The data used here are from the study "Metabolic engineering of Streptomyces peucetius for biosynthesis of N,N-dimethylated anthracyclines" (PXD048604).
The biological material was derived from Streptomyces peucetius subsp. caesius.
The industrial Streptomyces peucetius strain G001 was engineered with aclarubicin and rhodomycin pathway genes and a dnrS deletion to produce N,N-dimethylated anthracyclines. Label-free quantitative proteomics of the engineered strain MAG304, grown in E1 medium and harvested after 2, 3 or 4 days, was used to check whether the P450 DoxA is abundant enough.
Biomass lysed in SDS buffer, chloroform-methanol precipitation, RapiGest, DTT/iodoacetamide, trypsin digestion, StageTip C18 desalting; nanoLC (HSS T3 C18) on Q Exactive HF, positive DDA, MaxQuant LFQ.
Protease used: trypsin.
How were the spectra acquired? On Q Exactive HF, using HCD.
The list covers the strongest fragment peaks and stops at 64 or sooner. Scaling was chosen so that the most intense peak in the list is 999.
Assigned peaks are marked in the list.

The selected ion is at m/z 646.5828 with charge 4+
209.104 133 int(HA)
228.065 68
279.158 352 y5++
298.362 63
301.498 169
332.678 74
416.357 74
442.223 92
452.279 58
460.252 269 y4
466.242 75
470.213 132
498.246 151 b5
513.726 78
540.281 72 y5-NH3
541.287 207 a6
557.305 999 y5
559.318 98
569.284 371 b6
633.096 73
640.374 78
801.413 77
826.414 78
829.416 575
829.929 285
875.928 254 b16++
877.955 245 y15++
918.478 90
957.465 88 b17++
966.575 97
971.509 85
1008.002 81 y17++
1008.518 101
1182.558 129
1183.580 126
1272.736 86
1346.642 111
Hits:
* VGGFHAPYPPARLEEEYLPGLDR	fairly confident
Chemical formula: C119H175N31O34
Calculated monoisotopic mass: 2582.2918 Da
Precursor error: +4.0 ppm
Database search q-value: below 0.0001
Protein match: 3-methyl-2-oxobutanoate dehydrogenase (2-methylpropanoyl-transferring) (OGH68_18970, A0ABY6I8M9)
Protein's organism: Streptomyces peucetius
Observed mass: 2582.302 Da
Stretches of unproven order: V1-H5, P7-Y8, P9-E16, G20-R23